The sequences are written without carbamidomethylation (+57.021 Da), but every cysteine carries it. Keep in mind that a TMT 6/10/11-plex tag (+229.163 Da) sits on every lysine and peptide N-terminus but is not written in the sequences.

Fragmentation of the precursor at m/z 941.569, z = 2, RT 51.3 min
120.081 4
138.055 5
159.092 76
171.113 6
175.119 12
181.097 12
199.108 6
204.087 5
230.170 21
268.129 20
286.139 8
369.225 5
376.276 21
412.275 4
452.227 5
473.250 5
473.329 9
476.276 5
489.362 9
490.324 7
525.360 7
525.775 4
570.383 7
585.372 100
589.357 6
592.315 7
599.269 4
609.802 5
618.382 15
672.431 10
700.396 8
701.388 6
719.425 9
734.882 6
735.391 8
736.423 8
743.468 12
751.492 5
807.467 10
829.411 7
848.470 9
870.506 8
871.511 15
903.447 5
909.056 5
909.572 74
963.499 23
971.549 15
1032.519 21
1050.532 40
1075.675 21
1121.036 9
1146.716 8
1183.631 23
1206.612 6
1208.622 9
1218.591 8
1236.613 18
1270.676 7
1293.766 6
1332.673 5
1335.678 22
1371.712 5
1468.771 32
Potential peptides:
#1 M[+15.9949]VLFAPNIYVLK 0.80
Explained peaks:
y1+: 376.28
y2+: 489.36
y4+: 751.49
y7+: 1075.68
y8+: 1146.72
y9+: 1293.77
b2+: 476.28
b3+: 589.36
b4+: 736.42
b5+: 807.47
b2-CH4SO+: 412.28
b3-CH4SO+: 525.36
b4-CH4SO+: 672.43
b5-CH4SO+: 743.47
parent-CH4SO++: 909.57
imm(F): 120.08
whole tag: 230.17

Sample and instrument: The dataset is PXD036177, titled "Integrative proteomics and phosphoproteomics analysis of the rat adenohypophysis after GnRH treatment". Sample from Rattus norvegicus. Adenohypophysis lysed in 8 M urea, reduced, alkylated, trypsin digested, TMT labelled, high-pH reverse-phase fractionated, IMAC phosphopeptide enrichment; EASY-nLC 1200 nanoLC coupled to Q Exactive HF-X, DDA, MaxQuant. Recorded for this sample: material: adenohypophysis; multiplexed conditions: negative control and GnRH (gonadorelin) treated. Proteins were cut into peptides with trypsin. These are HCD spectra.